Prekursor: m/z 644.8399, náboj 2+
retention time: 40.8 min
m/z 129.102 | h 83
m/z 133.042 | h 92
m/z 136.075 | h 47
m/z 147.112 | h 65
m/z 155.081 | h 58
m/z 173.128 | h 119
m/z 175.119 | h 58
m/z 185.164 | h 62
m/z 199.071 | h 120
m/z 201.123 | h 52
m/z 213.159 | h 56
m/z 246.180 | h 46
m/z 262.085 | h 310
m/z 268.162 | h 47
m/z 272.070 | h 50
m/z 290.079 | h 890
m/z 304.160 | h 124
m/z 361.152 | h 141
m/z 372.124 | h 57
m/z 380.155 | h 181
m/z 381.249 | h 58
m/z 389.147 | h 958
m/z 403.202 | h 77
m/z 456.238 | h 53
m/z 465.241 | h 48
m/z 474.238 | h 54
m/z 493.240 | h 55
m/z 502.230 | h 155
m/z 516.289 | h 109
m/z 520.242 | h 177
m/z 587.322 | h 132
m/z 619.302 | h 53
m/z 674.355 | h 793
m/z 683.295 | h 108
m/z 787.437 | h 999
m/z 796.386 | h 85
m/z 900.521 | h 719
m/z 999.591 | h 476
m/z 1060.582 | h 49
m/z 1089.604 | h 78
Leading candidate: C(+57.02)EVIISALNGGR
Chance of being right: 99%
Mods: carbamidomethylation on C1 | Formula: C53H93N17O18S | Cleavages seen: 8 of 11 | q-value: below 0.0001 | Protein's organism: Caenorhabditis elegans
Fragment matches: 133.04 (a1), 173.13 (internal-IS-CO), 175.12 (y1), 185.16 (internal-VI-CO), 201.12 (internal-IS), 213.16 (internal-VI), 262.09 (a2), 272.07 (b2-H2O), 290.08 (b2), 361.15 (a3), 389.15 (b3), 403.20 (y4), 474.24 (a4), 502.23 (b4), 516.29 (y5), 587.32 (y6), 674.36 (y7), 787.44 (y8), 900.52 (y9), 999.59 (y10)

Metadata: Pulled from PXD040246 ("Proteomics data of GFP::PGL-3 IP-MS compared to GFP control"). The biological source of the sample is Caenorhabditis elegans. Experimental condition: material: embryos; treatment: heat stress (26 °C); extract: GFP-Trap immunoprecipitation. Proteins were digested with trypsin. The instrument in this experiment was Orbitrap Exploris 480; ions were fragmented by HCD.